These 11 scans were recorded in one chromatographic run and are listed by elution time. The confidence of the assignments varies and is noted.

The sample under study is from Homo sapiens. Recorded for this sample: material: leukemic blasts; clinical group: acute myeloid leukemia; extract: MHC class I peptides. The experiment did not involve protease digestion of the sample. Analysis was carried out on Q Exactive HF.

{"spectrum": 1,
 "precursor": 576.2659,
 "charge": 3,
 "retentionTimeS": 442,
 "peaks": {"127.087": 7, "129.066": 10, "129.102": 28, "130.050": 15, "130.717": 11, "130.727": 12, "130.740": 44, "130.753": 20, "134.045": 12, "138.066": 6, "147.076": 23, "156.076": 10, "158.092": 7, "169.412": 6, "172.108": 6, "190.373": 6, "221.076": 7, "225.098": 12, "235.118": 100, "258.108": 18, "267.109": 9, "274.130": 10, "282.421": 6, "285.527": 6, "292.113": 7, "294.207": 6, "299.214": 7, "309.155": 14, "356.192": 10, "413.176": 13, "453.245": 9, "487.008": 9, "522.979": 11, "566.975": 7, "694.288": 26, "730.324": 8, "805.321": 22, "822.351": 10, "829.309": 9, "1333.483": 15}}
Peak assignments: nothing assigned
Best hit: no peptide assigned

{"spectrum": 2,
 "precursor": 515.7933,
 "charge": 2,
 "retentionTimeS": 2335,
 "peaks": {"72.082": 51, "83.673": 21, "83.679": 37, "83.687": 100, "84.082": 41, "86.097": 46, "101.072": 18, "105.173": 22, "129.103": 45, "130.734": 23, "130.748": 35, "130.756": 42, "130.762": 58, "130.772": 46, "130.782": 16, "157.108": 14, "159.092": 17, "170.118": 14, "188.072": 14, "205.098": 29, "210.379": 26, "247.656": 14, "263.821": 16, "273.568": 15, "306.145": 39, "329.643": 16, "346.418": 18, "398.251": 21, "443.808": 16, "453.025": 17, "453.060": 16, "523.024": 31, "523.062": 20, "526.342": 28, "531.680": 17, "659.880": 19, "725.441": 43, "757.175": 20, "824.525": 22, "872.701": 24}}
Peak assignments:
205.098	y1
306.145	y2
398.251	b4
526.342	b5
725.441	b7
84.082	Imm-K-NH3
86.097	Imm-L/I
101.072	Imm-Q
159.092	Imm-W
Best hit: RGALKAQTW
Estimated confidence: probable, 85%
Lower-ranked matches: none in contention
Mods: none; Precursor error: +0.1 ppm; Protein: Targeting protein for Xklp2 (TPX2, Q9ULW0); Position in protein: 600-608; Order taken from the database: R1-L4, A6-Q7

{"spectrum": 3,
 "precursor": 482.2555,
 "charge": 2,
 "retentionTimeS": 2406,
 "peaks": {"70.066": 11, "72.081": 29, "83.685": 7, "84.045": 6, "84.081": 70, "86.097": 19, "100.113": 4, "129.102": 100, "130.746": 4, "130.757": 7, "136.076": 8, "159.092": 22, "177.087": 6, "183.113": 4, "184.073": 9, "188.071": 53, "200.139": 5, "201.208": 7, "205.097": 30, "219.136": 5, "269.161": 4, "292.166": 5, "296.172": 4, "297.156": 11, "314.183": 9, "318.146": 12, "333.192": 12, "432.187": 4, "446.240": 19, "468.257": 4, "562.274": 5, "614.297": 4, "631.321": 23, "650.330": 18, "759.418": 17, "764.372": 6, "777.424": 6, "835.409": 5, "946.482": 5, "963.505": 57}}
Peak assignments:
205.097	y1
333.192	y2
650.330	y5
764.372	y6
835.409	y7
200.139	b2
314.183	b3
468.257	b5
631.321	b6
759.418	b7
183.113	b2-NH3
296.172	b3-H2O
297.156	b3-NH3
614.297	b6-NH3
963.505	precursor
318.146	internal PGY
432.187	internal NPGY
446.240	internal PGYK
70.066	Imm-P
84.081	Imm-K-NH3
136.076	Imm-Y
159.092	Imm-W
Best hit: KANPGYKW
Estimated confidence: secure, 98%
Lower-ranked matches: none in contention
Mods: none; Precursor error: -1.0 ppm; Protein: HMG box transcription factor BBX (BBX, Q8WY36); Position in protein: 142-149; Order taken from the database: P4-G5

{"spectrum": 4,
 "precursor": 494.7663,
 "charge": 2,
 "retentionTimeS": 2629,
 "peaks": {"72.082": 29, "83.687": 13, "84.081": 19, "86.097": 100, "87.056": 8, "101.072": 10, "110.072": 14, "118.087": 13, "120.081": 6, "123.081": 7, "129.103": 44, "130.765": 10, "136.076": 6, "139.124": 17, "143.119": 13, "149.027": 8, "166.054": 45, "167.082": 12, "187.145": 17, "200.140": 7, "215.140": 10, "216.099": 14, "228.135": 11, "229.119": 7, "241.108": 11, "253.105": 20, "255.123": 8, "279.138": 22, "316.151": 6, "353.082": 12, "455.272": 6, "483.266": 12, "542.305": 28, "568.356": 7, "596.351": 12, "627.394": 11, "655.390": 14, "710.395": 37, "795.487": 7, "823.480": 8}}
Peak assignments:
166.054	y1
279.138	y2
483.266	b5
596.351	b6
710.395	b7
823.480	b8
215.140	y2-CH4SO
455.272	a5
568.356	a6
795.487	a8
86.097	Imm-L/I
87.056	Imm-N
Best hit: ARSPAINLM[Oxidation]
Estimated confidence: probable, 85%
Lower-ranked matches: none in contention
Mods: oxidation on M9; Precursor error: +0.9 ppm; Protein: Protein mono-ADP-ribosyltransferase PARP9 (PARP9, Q8IXQ6); Position in protein: 512-520; Order taken from the database: A1-A5

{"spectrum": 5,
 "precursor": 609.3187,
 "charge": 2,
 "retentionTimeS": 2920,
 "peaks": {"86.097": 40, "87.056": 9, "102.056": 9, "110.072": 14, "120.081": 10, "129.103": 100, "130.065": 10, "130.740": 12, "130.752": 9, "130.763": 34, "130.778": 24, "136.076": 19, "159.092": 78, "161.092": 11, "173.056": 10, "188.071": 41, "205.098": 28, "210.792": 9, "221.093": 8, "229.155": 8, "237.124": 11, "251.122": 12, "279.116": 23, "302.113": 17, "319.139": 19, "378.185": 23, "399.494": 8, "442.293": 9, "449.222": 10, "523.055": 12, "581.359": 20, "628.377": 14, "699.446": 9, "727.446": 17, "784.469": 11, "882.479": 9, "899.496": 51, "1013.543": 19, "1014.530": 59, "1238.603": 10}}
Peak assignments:
205.098	y1
319.139	y2
628.377	b5
727.446	b6
784.469	b7
899.496	b8
1013.543	b9
302.113	y2-NH3
882.479	b8-NH3
86.097	Imm-L/I
87.056	Imm-N
102.056	Imm-E
159.092	Imm-W
Best hit: RIKTEVGDNW
Estimated confidence: probable, 95%
Lower-ranked matches: none in contention
Mods: none; Precursor error: +2.3 ppm; Protein: Protein Hook homolog 3 (HOOK3, Q86VS8); Position in protein: 60-69; Order taken from the database: R1-E5

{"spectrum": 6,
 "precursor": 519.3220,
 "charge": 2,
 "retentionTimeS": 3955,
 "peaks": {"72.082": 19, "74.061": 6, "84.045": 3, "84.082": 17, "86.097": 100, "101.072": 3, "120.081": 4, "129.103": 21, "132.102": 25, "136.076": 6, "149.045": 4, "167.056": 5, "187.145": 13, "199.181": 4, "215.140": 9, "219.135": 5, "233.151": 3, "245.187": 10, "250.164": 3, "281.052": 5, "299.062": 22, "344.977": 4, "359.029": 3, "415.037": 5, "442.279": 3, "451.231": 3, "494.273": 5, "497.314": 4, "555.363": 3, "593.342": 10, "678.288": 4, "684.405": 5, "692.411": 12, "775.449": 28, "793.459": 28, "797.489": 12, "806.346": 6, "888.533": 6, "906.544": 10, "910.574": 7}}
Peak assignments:
132.102	y1
245.187	y2
494.273	b4
593.342	b5
692.411	b6
793.459	b7
906.544	b8
775.449	b7-H2O
888.533	b8-H2O
187.145	internal TI-CO
215.140	internal TI
451.231	internal DHVV
72.082	Imm-V
74.061	Imm-T
84.082	Imm-K-NH3
86.097	Imm-L/I
Best hit: KLDHVVTII
Estimated confidence: uncertain, 60%
Lower-ranked matches: KHLDVVTLL (outside chance, 20%); TLQHIVTLL (outside chance, 15%)

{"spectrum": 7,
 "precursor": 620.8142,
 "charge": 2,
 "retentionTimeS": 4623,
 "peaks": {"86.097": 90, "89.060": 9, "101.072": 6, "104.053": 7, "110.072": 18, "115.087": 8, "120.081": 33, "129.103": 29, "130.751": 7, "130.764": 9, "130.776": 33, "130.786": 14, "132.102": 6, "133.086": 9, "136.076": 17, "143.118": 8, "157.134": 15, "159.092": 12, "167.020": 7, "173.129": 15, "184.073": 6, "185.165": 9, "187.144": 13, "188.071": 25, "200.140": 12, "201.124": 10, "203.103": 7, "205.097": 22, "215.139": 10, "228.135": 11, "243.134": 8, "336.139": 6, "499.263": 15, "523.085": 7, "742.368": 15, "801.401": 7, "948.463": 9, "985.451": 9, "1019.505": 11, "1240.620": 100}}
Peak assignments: nothing assigned
Best hit: not identified

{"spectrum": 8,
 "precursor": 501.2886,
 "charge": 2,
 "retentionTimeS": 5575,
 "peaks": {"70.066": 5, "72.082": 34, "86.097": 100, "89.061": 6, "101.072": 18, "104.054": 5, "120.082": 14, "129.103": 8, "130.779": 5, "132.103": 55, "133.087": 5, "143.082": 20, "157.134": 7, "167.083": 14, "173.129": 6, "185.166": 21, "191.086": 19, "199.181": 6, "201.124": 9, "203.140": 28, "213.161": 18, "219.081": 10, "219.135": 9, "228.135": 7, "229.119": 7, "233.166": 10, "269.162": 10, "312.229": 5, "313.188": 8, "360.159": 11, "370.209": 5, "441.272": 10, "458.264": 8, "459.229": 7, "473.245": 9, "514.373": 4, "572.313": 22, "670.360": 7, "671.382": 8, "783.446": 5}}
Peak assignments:
132.103	y1
203.140	y2
213.161	b2
312.229	b3
441.272	b4
572.313	b5
671.382	b6
313.188	y3-H2O
185.166	a2
201.124	internal VE-CO
228.135	internal VQ
229.119	internal VE
360.159	internal VEM
459.229	internal VEMV
473.245	internal LVEM
72.082	Imm-V
86.097	Imm-L/I
101.072	Imm-Q
104.054	Imm-M
Best hit: VLVEMVQAL
Estimated confidence: secure, 98%
Lower-ranked matches: none in contention
Mods: none; Precursor error: -0.1 ppm; Protein: Serine palmitoyltransferase 1 (SPTLC1, O15269); Position in protein: 9-17; Order taken from the database: V1-L2

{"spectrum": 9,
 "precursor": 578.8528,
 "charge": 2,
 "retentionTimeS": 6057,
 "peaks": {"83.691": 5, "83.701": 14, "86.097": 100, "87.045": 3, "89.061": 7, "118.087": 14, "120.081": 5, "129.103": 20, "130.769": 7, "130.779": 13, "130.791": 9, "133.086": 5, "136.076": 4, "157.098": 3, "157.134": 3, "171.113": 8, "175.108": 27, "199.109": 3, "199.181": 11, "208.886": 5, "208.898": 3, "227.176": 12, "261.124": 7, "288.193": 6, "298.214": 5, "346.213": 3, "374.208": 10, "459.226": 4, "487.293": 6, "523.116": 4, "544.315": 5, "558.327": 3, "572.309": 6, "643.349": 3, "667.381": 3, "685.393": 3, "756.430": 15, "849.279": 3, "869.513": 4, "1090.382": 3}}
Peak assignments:
118.087	y1
175.108	y2
288.193	y3
227.176	b2
298.214	b3
756.430	b7
869.513	b8
157.098	y2-H2O
199.181	a2
171.113	internal IG
199.109	internal PT
261.124	internal PY
374.208	internal PYI
459.226	internal PTPY
487.293	internal PYII
544.315	internal PYIIG
572.309	internal PTPYI
685.393	internal PTPYII
86.097	Imm-L/I
136.076	Imm-Y
Best hit: LLAPTPYIIGV
Estimated confidence: probable, 95%
Lower-ranked matches: none in contention
Mods: none; Precursor error: +0.6 ppm; Protein: MAP kinase-activating death domain protein (MADD, Q8WXG6); Position in protein: 367-377; Order taken from the database: P4-Y7

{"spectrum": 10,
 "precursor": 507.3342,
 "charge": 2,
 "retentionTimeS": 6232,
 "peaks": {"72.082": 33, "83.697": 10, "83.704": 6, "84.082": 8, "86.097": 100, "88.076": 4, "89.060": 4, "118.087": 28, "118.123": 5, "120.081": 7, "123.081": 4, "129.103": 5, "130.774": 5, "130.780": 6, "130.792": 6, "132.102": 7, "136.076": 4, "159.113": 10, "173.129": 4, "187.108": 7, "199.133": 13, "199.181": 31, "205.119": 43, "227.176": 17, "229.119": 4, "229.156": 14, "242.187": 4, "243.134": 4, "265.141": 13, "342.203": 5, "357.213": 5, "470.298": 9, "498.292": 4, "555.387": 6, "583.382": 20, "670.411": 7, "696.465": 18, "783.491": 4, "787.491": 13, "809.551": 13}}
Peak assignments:
118.087	y1
205.119	y2
787.491	y7
227.176	b2
583.382	b5
696.465	b6
809.551	b7
187.108	y2-H2O
199.181	a2
555.387	a5
229.119	internal DI
242.187	internal LK
342.203	internal DIL
357.213	internal LKD
470.298	internal LLKD
72.082	Imm-V
84.082	Imm-K-NH3
86.097	Imm-L/I
Best hit: ILLKDILSV
Estimated confidence: probable, 85%
Lower-ranked matches: none in contention
Mods: none; Precursor error: +0.6 ppm; Order taken from the database: L3-D5

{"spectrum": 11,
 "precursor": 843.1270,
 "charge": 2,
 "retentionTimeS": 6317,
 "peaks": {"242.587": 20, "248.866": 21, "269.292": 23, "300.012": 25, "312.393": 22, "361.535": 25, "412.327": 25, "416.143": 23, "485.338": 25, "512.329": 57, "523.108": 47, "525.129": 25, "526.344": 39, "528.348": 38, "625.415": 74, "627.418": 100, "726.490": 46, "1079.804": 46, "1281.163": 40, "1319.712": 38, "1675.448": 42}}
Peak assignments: nothing assigned
Best hit: none found